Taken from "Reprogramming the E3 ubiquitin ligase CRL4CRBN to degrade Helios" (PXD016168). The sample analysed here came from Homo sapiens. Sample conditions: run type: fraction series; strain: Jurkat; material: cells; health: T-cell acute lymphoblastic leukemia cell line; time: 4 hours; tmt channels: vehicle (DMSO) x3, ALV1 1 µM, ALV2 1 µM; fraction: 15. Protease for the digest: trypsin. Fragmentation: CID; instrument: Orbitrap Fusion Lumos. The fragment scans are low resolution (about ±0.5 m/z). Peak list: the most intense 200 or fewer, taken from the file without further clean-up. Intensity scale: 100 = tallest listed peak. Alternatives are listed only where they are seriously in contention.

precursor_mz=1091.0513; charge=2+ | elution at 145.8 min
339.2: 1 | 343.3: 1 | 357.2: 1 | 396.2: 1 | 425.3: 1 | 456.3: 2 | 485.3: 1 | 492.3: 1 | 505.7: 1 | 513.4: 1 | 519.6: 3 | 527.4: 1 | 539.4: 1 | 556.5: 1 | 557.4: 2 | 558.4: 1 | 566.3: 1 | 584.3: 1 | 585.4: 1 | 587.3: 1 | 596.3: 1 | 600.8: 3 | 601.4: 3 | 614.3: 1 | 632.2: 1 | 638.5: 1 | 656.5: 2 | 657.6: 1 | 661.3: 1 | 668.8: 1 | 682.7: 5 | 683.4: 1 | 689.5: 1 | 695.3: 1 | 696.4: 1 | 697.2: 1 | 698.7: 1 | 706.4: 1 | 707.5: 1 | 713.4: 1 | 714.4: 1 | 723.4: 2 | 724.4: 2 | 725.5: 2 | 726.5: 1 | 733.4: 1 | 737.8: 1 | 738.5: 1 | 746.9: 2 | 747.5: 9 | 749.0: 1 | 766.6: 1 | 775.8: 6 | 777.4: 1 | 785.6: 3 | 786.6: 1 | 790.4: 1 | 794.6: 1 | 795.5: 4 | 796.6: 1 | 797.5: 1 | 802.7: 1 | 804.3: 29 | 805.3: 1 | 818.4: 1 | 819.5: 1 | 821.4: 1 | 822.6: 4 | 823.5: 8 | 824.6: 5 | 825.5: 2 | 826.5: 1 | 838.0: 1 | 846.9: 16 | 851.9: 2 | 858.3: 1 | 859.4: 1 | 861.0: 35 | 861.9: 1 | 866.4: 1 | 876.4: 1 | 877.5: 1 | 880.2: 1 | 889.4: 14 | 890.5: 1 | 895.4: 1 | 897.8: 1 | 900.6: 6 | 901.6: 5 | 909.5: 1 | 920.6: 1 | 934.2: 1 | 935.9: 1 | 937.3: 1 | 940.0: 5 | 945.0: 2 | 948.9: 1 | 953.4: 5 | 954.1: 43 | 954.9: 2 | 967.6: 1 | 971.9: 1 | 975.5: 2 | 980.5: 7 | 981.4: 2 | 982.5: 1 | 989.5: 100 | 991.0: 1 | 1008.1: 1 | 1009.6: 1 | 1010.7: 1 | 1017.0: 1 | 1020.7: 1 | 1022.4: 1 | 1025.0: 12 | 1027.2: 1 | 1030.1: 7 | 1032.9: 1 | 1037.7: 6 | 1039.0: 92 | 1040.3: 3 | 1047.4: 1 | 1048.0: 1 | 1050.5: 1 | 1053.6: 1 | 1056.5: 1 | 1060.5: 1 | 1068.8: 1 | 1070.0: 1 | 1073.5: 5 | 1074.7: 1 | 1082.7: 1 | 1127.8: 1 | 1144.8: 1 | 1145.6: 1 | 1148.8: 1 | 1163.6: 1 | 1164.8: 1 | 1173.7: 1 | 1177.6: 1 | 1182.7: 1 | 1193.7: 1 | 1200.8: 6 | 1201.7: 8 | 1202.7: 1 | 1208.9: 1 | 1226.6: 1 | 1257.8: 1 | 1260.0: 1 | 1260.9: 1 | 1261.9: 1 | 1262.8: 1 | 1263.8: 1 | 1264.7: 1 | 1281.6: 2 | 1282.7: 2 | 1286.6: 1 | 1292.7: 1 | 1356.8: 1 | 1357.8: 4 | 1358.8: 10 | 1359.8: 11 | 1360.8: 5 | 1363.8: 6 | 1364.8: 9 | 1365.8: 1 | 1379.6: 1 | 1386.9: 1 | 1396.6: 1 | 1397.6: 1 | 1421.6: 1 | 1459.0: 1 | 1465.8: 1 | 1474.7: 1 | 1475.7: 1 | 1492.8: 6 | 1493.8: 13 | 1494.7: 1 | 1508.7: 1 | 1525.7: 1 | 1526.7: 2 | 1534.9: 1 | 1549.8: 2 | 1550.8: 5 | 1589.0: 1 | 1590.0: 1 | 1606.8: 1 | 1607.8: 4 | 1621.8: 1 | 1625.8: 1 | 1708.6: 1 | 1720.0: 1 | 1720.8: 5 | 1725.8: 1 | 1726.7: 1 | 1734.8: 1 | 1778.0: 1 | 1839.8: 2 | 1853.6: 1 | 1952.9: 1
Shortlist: {"[TMT6plex]-ILTVEDHYYEGGIGEAVS": "99%"}
Mods: a TMT 6/10/11-plex tag on the N-terminus; Elemental formula: C95[13C]4H150N21[15N]O33; Calculated monoisotopic mass: 2180.0840 Da; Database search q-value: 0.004; Protein: Transketolase (TKT, P29401); Protein's organism: Homo sapiens; Stretches of unproven order: I1-L2, T3-E5, G11-G14, E15-V17
Interpreted peaks:
  456.3 b2
  785.6 b5
  786.6 b5 iso1
  804.3 b12^2 or y15-H2O^2
  889.4 b14^2
  900.6 b6
  1037.7 b7
  1039.0 b17^2
  1200.8 b8
  1363.8 b9
  1492.8 b10